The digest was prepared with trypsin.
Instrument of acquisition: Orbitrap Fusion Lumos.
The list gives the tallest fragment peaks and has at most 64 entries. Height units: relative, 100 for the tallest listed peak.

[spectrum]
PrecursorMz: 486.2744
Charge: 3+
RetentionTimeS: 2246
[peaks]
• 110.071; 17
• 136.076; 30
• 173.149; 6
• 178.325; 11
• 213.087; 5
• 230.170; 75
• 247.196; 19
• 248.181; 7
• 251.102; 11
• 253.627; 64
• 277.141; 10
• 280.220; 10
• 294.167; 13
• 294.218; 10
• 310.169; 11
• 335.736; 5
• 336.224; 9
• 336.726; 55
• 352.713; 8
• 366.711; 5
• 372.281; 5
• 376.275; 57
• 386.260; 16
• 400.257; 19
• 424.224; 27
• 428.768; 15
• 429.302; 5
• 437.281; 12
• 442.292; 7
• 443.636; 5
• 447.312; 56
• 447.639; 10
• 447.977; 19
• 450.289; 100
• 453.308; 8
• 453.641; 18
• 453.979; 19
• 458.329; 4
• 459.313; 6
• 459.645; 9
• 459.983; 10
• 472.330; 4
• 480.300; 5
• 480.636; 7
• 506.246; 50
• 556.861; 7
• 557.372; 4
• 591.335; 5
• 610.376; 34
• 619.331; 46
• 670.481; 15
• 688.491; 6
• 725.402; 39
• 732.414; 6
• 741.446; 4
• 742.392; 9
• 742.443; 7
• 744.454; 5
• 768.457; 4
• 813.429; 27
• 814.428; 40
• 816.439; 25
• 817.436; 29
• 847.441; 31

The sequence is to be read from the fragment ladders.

The precursor sits at m/z 486.2744 with charge 3+, so the neutral mass is 1455.801 Da.

y series, C-terminal end first, starting from the mass of water plus a proton (19.018):
y1 376.275: +357.257 = K(+229.16)
y2 447.312: +71.037 = A
y3 610.376: +163.064 = Y
y4 725.402: +115.026 = D
The last y ion falls 731.41 short of MH+, which corresponds to a stretch of undetermined residues

From the N-terminus, the b series, with one proton (1.007) as its origin:
b2 294.167: +293.160 = a gap that could be H + R
b4 506.246: +212.079 = a gap that could be D + P
b5 619.331: +113.085 = L/I
b6 732.414: +113.083 = L/I
b7 847.441: +115.027 = D
How far from the last b ion to MH+ minus water? 591.36 = a stretch of undetermined residues

Putting the steps together: (293.160 Da)(212.079 Da)LLDYAK[TMT6plex]. This is not a full sequence. Each L may be isoleucine.

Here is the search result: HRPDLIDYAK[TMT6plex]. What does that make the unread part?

Gap 293.160 -> HR (293.160)
Gap 212.079 -> PD (212.080)
Its calculated mass is 1455.804 Da, and the precursor gives 1455.801.

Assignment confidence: high
Annotation: imm. H at 110.071 | imm. Y at 136.076 | internal PD at 213.087 | intact tag at 230.170 | b4²⁺ at 253.627 | b2-NH3 at 277.141 | b2 at 294.167 | b5²⁺ at 310.169 | b6²⁺ at 366.711 | y1 at 376.275 | b7²⁺ at 424.224 | y2-H2O at 429.302 | y2 at 447.312 | b4 at 506.246 | a5 at 591.335 | y3 at 610.376 | b5 at 619.331 | y4 at 725.402 | b6 at 732.414 | b7 at 847.441